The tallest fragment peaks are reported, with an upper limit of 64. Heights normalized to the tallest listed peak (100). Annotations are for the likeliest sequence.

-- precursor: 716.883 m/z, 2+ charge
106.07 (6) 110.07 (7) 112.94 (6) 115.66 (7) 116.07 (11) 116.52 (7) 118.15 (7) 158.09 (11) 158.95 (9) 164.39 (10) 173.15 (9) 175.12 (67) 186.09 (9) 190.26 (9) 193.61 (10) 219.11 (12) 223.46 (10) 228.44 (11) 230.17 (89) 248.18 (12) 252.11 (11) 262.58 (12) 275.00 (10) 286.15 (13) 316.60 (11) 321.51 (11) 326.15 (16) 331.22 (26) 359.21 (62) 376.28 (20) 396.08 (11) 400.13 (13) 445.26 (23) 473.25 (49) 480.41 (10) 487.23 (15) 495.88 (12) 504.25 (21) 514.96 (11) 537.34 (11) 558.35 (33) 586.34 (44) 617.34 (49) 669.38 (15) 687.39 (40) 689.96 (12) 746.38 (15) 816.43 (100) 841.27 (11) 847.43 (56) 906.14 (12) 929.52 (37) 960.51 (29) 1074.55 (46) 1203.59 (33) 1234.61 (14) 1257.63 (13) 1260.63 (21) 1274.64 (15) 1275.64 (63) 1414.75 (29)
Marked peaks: {"y1": 175.12, "y5": 504.25, "y6": 617.34, "y7": 746.38, "y8": 847.43, "y9": 960.51, "y10": 1074.55, "b1": 359.21, "b2": 473.25, "b3": 586.34, "b4": 687.39, "b5": 816.43, "b6": 929.52, "y1-17": 158.09, "y2-17": 286.15, "y5-17": 487.23, "b4-18": 669.38, "a1": 331.22, "a2": 445.26, "a3": 558.35, "GQ internal": 186.09, "whole tag": 230.17}
Best candidate: [TMT6plex]-ENLTELSGGQR (confident, 99%)
Modified residues: a TMT 6/10/11-plex tag on the N-terminus
Chemical formula: C56[13C]4H102N17[15N]O22
Calculated monoisotopic mass: 1431.7521 Da
Residues the ladder does not order: S7-Q10

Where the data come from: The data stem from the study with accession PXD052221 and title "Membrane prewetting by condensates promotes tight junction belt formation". The sample was obtained from Canis lupus familiaris. The sample: strain: MDCK-II. The digesting enzyme was trypsin. Instrument used: Orbitrap Fusion Lumos.